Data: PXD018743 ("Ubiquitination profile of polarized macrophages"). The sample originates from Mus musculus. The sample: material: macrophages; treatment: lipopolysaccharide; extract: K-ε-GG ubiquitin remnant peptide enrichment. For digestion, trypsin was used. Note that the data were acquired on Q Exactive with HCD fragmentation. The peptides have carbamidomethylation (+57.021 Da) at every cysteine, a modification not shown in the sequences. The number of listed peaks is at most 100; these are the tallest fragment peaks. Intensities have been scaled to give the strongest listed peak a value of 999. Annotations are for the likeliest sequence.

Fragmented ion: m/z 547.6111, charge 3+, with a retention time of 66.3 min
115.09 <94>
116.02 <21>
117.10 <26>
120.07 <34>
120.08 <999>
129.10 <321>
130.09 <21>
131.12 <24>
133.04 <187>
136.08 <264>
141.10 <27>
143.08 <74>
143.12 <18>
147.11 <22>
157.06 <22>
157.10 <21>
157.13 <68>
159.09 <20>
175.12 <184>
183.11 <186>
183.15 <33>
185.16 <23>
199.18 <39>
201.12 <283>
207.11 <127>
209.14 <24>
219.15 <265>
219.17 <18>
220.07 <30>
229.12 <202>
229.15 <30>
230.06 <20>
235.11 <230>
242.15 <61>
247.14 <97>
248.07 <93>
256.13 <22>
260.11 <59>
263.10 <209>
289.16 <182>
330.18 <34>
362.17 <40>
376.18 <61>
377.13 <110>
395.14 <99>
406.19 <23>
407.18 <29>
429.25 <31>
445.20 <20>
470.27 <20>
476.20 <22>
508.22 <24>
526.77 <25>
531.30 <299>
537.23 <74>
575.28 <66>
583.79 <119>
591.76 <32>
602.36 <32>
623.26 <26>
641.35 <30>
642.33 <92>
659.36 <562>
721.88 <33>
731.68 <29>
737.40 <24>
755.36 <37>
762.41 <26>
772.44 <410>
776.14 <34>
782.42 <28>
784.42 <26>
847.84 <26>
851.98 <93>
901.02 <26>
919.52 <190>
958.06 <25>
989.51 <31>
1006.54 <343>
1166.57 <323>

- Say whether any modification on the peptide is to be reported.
  Yes. Present: a diglycine remnant of ubiquitin on K10.

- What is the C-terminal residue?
  Arginine [R].

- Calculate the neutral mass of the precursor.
  1639.811 Da; that is (m/z − 1.00728) times 3.

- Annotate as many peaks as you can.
  Imm-F at 120.08; Imm-C(cam) at 133.04; y(1) at 175.12; a(2) at 201.12; int. SF-CO at 207.11; int. FV-CO at 219.15; int. CS-CO at 220.07; b(2) at 229.12; int. CS-H2O at 230.06; int. SF at 235.11; int. LQ at 242.15; int. FV at 247.14; int. CS at 248.07; int. VC at 260.11; int. DF at 263.10; y(2) at 289.16; y(4)^2+ at 330.18; int. DFV at 362.17; b(3) at 376.18; int. CSF-H2O at 377.13; int. CSF at 395.14; int. FVC at 407.18; int. CSFL at 508.22; y(3) at 531.30; y(8)-NH3^2+ at 575.28; y(8)^2+ at 583.79; y(4)-H2O at 641.35; y(4)-NH3 at 642.33; y(4) at 659.36; y(5) at 772.44; y(6) at 919.52; y(7)-NH3 at 989.51; y(7) at 1006.54; y(8) at 1166.57

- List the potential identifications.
  LDFVCSFLQK(+114.04)NR [99%]

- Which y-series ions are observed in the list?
  y1, y2, y3, y4, y5, y6, y7 and y8.